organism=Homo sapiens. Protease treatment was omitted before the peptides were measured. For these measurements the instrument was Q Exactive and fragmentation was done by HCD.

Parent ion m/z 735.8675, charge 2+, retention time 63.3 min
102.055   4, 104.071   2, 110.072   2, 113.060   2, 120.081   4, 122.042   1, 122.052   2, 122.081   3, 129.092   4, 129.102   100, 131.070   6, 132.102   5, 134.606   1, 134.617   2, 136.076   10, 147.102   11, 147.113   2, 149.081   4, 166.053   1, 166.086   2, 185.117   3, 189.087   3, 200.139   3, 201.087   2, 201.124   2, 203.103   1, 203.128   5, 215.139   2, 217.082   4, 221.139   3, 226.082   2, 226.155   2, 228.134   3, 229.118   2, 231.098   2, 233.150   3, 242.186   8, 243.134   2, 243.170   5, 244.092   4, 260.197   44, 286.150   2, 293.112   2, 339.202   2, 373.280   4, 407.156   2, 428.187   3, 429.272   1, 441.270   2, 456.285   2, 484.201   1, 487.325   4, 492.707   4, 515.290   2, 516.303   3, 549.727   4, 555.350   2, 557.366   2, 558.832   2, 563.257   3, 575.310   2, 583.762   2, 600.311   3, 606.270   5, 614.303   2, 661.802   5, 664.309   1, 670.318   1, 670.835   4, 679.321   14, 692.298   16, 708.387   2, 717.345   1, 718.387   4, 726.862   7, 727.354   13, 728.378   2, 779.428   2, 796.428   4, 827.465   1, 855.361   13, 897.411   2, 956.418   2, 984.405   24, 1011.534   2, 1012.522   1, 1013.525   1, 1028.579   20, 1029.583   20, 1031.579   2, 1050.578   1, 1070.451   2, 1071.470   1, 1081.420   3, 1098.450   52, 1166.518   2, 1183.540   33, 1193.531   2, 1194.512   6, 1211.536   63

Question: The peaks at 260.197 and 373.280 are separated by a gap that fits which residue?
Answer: The gap amounts to 113.083; the matching residue is leucine or isoleucine (L/I) at residue mass 113.084.

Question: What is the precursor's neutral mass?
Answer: Result 1469.720 Da; calc: (m/z − 1.00728) × 2.

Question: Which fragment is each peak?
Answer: [(132.102, "y1"), (260.197, "y2"), (373.280, "y3"), (487.325, "y4"), (779.428, "y6"), (286.150, "b2"), (563.257, "b4"), (692.298, "b5"), (855.361, "b6"), (428.187, "b6²⁺"), (984.405, "b7"), (492.707, "b7²⁺"), (1098.450, "b8"), (549.727, "b8²⁺"), (1211.536, "b9"), (606.270, "b9²⁺"), (670.318, "b10²⁺"), (242.186, "y2-H2O"), (243.170, "y2-NH3"), (1081.420, "b8-NH3"), (1193.531, "b9-H2O"), (1194.512, "b9-NH3"), (661.802, "b10-NH3²⁺"), (664.309, "a5"), (1070.451, "a8"), (1183.540, "a9"), (726.862, "precursor-H2O²⁺"), (727.354, "precursor-NH3²⁺"), (200.139, "internal NI-CO"), (226.082, "internal NE-H2O"), (228.134, "internal NI"), (244.092, "internal NE"), (293.112, "internal EY"), (407.156, "internal EYN"), (102.055, "imm. E"), (136.076, "imm. Y")]

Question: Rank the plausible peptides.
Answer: REYNEYENIKL
Posterior probability: 0.99